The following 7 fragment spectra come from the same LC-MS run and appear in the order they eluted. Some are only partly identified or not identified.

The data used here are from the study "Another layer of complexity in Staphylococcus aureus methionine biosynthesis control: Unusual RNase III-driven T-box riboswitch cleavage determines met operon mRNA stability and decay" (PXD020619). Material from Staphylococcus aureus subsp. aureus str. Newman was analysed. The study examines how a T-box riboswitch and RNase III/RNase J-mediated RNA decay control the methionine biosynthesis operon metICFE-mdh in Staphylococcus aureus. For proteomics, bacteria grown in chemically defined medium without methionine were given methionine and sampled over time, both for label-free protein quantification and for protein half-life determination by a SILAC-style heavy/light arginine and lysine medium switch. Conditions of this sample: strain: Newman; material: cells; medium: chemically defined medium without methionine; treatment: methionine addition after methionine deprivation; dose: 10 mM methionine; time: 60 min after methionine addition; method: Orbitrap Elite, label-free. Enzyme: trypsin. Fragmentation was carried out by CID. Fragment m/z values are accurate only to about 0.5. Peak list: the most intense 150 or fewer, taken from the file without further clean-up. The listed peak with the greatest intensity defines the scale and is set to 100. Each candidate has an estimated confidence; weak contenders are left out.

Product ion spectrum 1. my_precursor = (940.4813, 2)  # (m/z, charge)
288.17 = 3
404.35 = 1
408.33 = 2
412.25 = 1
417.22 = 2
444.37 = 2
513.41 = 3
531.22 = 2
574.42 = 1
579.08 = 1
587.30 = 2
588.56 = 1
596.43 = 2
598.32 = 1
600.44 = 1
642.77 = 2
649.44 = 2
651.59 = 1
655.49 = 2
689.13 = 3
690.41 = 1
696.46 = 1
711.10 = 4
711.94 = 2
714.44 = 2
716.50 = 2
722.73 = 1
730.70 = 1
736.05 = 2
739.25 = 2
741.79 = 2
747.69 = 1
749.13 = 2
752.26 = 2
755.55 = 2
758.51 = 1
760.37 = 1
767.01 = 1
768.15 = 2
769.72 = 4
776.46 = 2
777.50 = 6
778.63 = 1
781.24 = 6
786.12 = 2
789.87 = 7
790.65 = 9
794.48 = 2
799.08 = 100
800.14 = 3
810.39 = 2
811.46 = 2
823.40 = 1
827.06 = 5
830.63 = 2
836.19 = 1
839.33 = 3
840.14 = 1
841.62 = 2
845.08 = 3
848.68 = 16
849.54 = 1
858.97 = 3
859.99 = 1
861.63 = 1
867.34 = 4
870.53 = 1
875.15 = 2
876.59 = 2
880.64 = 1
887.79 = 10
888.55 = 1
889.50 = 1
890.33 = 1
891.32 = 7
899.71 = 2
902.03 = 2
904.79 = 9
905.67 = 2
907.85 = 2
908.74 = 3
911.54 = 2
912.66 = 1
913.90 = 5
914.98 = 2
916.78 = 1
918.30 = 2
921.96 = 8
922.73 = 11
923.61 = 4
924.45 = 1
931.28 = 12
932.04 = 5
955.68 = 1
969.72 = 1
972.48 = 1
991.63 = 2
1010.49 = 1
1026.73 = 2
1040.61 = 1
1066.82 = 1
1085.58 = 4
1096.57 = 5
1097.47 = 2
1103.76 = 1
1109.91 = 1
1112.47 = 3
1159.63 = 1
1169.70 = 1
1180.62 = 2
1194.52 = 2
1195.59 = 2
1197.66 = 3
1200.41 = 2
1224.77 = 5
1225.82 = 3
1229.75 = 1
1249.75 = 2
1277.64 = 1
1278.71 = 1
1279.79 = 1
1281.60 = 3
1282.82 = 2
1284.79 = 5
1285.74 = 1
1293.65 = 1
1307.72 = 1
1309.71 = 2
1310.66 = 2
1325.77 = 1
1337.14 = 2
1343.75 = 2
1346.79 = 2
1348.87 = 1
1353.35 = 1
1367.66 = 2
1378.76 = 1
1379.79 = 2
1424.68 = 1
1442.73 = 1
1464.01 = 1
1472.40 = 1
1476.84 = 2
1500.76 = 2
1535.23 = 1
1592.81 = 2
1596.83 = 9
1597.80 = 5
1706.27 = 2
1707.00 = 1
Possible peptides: {"ALVPSGASTGEH[Carbamidomethyl]EAVELR": 0.55, "ALVPSGASTGE[Carbamidomethyl]HEAVELR": 0.15}
The site of the modification is ambiguous.
Assignments (first sequence):
- 288.17: y2
- 417.22: y3
- 587.30: y5
- 655.49: a8
- 799.08: y15(2+)
- 848.68: y16(2+)
- 904.79: y17(2+)
- 931.28: precursor-H2O(2+)
- 1096.57: y9
- 1097.47: y9 iso1
- 1197.66: y10
- 1284.79: y11
- 1285.74: y11 iso1
- 1596.83: y15
- 1597.80: y15 iso1

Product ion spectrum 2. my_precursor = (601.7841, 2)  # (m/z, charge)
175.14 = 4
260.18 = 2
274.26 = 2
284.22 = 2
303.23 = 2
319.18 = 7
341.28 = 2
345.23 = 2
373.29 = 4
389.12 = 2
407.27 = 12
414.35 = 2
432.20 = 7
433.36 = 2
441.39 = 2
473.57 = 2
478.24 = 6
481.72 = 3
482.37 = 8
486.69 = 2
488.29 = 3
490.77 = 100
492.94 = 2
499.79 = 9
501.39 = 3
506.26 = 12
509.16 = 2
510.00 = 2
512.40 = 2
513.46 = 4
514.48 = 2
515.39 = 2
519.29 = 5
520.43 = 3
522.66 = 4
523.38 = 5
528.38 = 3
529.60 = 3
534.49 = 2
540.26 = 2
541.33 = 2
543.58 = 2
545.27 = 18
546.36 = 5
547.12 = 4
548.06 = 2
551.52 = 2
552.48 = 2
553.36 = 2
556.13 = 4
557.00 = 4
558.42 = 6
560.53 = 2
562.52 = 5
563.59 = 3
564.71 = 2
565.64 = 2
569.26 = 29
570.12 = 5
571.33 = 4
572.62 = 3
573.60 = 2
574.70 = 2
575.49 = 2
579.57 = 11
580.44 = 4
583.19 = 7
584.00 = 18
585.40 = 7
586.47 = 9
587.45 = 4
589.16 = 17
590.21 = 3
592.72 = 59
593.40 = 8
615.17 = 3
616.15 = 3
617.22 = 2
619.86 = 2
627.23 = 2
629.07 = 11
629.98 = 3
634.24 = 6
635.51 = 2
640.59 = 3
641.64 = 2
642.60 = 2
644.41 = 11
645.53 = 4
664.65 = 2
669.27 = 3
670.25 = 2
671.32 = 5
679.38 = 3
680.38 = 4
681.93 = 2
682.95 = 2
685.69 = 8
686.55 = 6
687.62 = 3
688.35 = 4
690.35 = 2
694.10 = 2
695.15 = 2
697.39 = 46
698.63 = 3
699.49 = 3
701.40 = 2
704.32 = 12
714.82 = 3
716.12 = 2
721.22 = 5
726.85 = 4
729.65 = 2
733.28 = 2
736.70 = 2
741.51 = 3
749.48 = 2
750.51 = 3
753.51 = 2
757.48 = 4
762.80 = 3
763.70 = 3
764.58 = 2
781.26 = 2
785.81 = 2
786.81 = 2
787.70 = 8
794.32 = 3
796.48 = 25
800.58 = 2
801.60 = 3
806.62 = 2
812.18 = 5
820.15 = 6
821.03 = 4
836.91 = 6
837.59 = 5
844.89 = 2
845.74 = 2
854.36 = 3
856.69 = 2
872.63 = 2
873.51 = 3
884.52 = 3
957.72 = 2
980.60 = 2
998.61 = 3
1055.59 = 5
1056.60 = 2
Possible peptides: {"FGW[Oxidation]VQSYGSR": 0.90}
Assignments:
- 175.14: y1
- 319.18: y3
- 407.27: b3
- 478.24: a4
- 482.37: y4
- 488.29: b4-H2O
- 490.77: y8-H2O(2+)
- 499.79: y8(2+)
- 506.26: b4
- 569.26: y5
- 570.12: y5 iso1
- 592.72: precursor-H2O(2+)
- 634.24: b5
- 679.38: y6-H2O
- 680.38: y6-NH3
- 697.39: y6
- 704.32: b6-NH3
- 796.48: y7
- 884.52: b7
- 1055.59: y9
- 1056.60: y9 iso1

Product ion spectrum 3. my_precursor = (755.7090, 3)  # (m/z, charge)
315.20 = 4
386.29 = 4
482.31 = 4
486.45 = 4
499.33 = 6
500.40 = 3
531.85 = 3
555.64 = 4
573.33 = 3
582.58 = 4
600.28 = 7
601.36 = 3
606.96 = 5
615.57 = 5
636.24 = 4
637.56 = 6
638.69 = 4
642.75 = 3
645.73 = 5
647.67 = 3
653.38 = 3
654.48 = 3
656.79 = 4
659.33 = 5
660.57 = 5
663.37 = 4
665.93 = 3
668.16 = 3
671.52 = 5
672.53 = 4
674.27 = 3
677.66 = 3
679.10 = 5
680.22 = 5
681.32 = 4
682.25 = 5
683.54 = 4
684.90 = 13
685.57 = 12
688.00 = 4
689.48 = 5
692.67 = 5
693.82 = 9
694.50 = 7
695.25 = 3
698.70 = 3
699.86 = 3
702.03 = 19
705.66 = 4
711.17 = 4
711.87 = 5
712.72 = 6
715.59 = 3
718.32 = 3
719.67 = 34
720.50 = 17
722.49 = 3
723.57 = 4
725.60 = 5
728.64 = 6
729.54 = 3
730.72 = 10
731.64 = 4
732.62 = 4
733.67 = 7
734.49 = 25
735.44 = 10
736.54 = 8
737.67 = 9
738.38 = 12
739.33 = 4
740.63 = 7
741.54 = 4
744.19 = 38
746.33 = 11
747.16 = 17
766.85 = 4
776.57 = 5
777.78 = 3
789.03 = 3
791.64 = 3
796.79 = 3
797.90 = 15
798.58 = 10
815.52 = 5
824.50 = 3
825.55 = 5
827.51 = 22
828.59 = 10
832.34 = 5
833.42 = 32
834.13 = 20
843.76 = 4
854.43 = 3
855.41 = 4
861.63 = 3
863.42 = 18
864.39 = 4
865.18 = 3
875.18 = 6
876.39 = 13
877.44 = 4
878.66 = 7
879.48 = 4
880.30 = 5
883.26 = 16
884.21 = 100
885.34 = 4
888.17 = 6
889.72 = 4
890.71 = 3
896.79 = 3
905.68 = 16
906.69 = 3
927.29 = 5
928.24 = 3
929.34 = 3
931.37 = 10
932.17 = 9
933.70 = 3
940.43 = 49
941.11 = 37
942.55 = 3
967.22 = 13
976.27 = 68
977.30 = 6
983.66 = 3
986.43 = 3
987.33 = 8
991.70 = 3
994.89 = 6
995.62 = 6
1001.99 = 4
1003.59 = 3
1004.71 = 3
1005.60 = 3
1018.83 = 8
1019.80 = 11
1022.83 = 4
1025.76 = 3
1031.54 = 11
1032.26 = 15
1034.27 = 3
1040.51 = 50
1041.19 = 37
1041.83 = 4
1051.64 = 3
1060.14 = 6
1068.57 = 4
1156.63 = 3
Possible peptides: {"GQEALTARP[Oxidation]GEYLEPVDFEK": 0.25}
Assignments:
- 315.20: b3
- 600.28: b6
- 601.36: b6 iso1
- 702.03: b13(2+)
- 719.67: y12(2+)
- 734.49: y6
- 735.44: y6 iso1
- 797.90: y13(2+)
- 827.51: b8
- 828.59: b8 iso1
- 833.42: y14(2+)
- 863.42: y7
- 864.39: y7 iso1
- 884.21: y15(2+)
- 940.43: b9 or y16(2+)
- 967.22: y17-H2O(2+)
- 976.27: y17(2+) or y8
- 1031.54: y18-H2O(2+)
- 1040.51: y18(2+)

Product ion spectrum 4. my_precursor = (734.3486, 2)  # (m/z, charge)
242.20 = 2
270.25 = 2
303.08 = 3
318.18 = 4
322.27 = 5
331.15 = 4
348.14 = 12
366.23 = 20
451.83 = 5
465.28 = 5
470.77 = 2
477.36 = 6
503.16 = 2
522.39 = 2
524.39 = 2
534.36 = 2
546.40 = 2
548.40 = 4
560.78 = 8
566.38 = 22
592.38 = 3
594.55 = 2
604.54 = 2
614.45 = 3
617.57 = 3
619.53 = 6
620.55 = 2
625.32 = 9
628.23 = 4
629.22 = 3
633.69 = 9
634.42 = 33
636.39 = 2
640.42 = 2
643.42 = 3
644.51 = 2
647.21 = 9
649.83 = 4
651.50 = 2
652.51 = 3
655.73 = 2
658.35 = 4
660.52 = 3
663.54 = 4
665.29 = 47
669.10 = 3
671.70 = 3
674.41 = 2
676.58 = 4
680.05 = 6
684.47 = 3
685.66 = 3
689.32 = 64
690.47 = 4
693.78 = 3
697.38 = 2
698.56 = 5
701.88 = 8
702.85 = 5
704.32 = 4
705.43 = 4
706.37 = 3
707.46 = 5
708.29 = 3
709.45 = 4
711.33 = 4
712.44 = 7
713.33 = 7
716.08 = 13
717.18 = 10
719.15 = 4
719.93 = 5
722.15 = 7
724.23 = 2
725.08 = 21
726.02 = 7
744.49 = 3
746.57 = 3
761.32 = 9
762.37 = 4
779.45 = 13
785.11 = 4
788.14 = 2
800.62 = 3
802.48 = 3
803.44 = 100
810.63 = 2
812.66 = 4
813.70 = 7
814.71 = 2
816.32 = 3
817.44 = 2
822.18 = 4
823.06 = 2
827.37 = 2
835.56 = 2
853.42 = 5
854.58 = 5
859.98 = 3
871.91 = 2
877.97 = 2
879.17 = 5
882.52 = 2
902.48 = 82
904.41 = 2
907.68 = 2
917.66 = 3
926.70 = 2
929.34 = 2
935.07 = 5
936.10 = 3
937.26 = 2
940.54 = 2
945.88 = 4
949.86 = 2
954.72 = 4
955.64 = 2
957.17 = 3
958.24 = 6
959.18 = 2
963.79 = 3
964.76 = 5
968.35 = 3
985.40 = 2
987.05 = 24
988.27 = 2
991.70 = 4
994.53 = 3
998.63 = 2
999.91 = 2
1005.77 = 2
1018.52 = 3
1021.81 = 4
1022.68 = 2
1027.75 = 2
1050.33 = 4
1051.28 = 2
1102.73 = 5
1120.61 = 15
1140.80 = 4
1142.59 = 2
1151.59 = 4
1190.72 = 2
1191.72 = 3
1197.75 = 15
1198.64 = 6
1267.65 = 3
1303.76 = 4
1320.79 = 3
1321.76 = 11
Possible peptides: {"SLFW[Dioxidation]VNPDC[Carbamidomethyl]GLK": 0.90}
Assignments:
- 348.14: b3
- 477.36: y4
- 548.40: b4-H2O
- 566.38: b4
- 592.38: y5
- 625.32: y10-H2O(2+)
- 634.42: y10(2+)
- 647.21: b5-H2O
- 665.29: b5
- 689.32: y6
- 690.47: y6 iso1
- 725.08: precursor-H2O(2+)
- 761.32: b6-H2O
- 779.45: b6
- 803.44: y7
- 902.48: y8
- 1120.61: y9
- 1151.59: b9
- 1267.65: y10
- 1321.76: b11

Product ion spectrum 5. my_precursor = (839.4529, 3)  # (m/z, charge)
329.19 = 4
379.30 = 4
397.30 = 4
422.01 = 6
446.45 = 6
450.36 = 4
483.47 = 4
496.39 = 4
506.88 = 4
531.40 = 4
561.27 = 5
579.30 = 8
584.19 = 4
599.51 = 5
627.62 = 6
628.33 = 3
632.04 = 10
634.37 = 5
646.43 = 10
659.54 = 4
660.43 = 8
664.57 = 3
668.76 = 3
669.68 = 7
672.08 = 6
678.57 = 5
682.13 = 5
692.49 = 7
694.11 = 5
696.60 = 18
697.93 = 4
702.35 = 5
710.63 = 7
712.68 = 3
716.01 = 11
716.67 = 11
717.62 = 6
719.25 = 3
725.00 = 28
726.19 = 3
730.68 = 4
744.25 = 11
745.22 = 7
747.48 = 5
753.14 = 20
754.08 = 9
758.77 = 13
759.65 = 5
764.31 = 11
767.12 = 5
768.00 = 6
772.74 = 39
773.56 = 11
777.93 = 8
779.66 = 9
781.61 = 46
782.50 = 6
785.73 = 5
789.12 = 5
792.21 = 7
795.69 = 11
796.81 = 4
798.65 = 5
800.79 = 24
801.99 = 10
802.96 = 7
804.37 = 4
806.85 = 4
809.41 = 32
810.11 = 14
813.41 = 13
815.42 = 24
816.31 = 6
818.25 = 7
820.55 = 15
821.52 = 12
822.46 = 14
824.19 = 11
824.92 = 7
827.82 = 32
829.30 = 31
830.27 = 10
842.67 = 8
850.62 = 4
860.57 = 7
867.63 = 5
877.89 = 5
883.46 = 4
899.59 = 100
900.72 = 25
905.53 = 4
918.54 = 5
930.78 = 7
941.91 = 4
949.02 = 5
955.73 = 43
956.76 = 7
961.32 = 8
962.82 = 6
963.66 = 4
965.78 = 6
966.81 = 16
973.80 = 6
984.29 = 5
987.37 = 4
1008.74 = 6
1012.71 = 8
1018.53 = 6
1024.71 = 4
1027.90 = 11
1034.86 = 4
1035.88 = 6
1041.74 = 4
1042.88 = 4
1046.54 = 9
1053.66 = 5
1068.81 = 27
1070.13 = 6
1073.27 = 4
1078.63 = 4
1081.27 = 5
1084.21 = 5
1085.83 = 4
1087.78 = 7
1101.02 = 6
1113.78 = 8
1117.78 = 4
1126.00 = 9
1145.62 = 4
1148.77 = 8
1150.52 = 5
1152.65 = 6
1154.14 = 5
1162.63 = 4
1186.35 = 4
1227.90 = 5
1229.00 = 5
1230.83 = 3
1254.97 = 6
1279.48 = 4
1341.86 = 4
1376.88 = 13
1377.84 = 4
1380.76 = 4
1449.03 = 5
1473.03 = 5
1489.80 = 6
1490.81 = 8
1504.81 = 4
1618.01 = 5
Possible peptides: {"[Carbamidomethyl]-KIGMTQVFGENGELIPVTVVEAK": 0.40, "K[Carbamidomethyl]IGMTQVFGENGELIPVTVVEAK": 0.15}
The site of the modification is ambiguous.
Assignments (first sequence):
- 446.45: y4
- 632.04: b11(2+)
- 646.43: y6
- 660.43: b12(2+)
- 716.01: b13-H2O(2+)
- 716.67: b6 or b13-NH3(2+)
- 725.00: b13(2+)
- 772.74: b14-H2O(2+)
- 781.61: b14(2+)
- 815.42: b7
- 816.31: b7 iso1
- 829.30: b15-H2O(2+)
- 955.73: y9
- 956.76: y9 iso1
- 1068.81: y10
- 1148.77: b10
- 1254.97: y12

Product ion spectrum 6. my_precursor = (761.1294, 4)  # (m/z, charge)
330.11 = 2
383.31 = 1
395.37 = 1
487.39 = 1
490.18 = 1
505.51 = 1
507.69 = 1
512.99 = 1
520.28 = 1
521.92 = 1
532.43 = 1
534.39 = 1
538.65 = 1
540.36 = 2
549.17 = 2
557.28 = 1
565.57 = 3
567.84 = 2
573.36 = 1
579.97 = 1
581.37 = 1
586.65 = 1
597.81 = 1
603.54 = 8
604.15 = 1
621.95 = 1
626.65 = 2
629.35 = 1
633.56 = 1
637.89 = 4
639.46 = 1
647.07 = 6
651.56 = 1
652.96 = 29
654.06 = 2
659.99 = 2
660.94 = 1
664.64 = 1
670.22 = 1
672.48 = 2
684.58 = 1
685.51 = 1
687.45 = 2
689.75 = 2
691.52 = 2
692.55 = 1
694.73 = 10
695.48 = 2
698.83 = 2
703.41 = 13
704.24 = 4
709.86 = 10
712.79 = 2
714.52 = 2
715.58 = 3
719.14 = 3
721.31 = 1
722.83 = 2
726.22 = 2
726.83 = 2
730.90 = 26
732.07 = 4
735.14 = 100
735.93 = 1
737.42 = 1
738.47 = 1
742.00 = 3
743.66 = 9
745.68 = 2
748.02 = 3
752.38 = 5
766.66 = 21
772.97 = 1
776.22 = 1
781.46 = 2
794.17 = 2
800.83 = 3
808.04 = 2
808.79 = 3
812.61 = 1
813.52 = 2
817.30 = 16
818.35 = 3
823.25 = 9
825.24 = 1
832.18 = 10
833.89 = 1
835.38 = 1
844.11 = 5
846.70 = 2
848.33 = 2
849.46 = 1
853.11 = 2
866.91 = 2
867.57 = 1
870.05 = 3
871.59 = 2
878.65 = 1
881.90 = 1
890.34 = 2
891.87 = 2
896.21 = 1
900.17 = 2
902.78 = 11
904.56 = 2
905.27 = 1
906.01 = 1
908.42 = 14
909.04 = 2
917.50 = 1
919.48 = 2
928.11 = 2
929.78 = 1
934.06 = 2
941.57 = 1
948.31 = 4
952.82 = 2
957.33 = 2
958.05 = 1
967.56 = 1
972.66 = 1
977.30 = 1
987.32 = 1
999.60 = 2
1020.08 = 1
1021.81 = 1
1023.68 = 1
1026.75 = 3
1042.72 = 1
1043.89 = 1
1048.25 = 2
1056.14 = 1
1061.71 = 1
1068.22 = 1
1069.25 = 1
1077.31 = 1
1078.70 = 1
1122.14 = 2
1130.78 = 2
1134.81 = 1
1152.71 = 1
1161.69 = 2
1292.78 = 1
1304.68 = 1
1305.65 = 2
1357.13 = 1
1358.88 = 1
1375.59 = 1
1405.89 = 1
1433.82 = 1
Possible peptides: {"TLDIGGDKELSYLNLPEEM[Carbamidomethyl]NPFLGYR": 0.15, "TLDIGGDKELSYLNLPEE[Carbamidomethyl]MNPFLGYR": 0.15, "TLDIGGDKELSYLNLPE[Carbamidomethyl]EMNPFLGYR": 0.15}
The site of the modification is ambiguous.
Assignments (first sequence):
- 330.11: b3
- 647.07: b12(2+)
- 694.73: b13-H2O(2+) or b13-NH3(2+)
- 703.41: b13(2+)
- 752.38: y6
- 808.04: b15-H2O(2+)
- 817.30: b15(2+)
- 823.25: y20-H2O(3+)

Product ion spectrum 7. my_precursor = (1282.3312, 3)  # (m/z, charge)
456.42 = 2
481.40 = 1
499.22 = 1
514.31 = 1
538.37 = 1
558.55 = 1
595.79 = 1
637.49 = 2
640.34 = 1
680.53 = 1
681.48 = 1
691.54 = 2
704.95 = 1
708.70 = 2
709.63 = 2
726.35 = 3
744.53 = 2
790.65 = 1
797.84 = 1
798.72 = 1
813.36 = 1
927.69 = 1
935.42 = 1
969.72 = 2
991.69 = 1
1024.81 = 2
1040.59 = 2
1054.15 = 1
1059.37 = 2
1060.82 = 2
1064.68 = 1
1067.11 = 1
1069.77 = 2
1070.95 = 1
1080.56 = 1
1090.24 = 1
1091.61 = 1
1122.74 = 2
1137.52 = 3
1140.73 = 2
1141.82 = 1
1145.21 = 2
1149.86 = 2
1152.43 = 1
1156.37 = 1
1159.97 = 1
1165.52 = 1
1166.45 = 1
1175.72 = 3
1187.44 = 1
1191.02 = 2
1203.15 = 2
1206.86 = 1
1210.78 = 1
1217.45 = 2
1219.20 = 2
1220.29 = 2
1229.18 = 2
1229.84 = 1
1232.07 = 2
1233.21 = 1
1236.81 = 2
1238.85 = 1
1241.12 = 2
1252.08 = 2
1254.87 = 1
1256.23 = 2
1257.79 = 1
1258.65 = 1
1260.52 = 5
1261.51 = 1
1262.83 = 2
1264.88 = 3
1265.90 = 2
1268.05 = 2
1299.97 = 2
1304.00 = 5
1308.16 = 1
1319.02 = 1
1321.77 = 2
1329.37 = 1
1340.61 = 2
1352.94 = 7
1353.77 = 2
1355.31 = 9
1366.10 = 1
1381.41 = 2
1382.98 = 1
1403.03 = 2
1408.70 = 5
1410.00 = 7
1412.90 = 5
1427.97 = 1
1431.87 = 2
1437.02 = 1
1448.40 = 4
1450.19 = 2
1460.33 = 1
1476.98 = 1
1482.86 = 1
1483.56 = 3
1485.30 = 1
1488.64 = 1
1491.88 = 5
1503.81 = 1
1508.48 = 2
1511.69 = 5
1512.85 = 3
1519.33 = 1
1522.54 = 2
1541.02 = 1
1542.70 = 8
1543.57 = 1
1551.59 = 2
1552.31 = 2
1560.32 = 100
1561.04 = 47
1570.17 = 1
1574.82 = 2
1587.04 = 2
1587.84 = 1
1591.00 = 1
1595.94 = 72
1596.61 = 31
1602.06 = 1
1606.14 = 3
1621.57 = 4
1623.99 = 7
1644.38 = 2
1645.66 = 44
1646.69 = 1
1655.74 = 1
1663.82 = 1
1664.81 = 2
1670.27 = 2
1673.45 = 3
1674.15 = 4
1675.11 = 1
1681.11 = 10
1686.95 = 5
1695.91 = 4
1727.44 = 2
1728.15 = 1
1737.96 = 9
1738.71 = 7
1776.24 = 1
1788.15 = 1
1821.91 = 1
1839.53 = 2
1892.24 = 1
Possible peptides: {"GITVNAVAPGFIVSDMTDALSDELKEQ[Deamidated]MLTQIPLAR": 0.35, "GITVNAVAPGFIVSDMTDALSDELKEQMLTQ[Deamidated]IPLAR": 0.10}
The site of the modification is ambiguous.
Assignments (first sequence):
- 637.49: b7-H2O
- 726.35: b8
- 1122.74: b12-H2O
- 1140.73: b12
- 1141.82: b12 iso1
- 1410.00: y25(2+)
- 1483.56: y26(2+)
- 1511.69: y27(2+)
- 1560.32: y28(2+)
- 1595.94: y29(2+)
- 1645.66: y30(2+)
- 1681.11: y31(2+)
- 1737.96: y32(2+)